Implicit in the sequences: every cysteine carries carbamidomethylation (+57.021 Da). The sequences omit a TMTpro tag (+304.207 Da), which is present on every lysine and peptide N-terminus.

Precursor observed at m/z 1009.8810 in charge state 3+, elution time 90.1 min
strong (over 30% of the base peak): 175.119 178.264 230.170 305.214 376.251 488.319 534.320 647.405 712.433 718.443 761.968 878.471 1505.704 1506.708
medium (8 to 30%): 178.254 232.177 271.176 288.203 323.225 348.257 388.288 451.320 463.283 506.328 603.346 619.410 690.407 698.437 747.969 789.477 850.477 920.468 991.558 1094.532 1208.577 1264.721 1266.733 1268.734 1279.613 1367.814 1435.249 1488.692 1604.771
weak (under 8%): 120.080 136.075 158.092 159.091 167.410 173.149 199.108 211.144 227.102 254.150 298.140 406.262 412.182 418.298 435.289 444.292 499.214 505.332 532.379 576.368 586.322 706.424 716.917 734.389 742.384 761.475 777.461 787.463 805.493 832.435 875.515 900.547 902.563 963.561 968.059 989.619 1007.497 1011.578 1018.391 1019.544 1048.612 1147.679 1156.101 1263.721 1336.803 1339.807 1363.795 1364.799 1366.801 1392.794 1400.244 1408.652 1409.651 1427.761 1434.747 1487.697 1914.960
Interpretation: ASALACLKVPEANSSWMDTVIR
Chance of being right: 99%
Molecular formula: C120[13C]14H221N31[15N]4O39S2 | Theoretical neutral mass: 3026.6178 Da | Mass error: +1.1 ppm | Share of listed intensity explained: 68% | Cleavages seen: 20 of 21 | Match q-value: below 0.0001 | From protein: Dihydrolipoyllysine-residue acetyltransferase component of pyruvate dehydrogenase complex, mitochondrial (Dlat, Q8BMF4) | Protein positions: 478-499 | Protein's organism: Mus musculus | Neutral mass: 3026.621 Da
Identified fragments:
* 175.12 = y1
* 288.20 = y2
* 488.32 = y4
* 603.35 = y5
* 734.39 = y6
* 920.47 = y7
* 1007.50 = y8
* 1094.53 = y9
* 1208.58 = y10
* 1279.61 = y11
* 1408.65 = y12
* 1505.70 = y13
* 1604.77 = y14
* 376.25 = b1
* 463.28 = b2
* 534.32 = b3
* 647.41 = b4
* 718.44 = b5
* 878.47 = b6
* 991.56 = b7
* 712.43 = b8++
* 761.97 = b9++
* 158.09 = y1-NH3
* 271.18 = y2-NH3
* 586.32 = y5-NH3
* 1487.70 = y13-H2O
* 1488.69 = y13-NH3
* 348.26 = a1
* 435.29 = a2
* 506.33 = a3
* 619.41 = a4
* 850.48 = a6
* 963.56 = a7
* 199.11 = PE-CO internal
* 227.10 = PE internal
* 298.14 = PEA internal
* 412.18 = PEAN internal
* 499.21 = PEANS internal
* 532.38 = KV internal
* 706.42 = CLK internal
* 777.46 = ACLK internal
* 805.49 = CLKV internal
* 159.09 = immonium W
* 305.21 = cleaved tag
* 1409.65 = y12 isotope
* 1506.71 = y13 isotope

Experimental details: The sample under study is from Mus musculus. Sample conditions: material: heart. Proteins were cut into peptides with trypsin. Instrument = Orbitrap Fusion Lumos; fragmentation = HCD.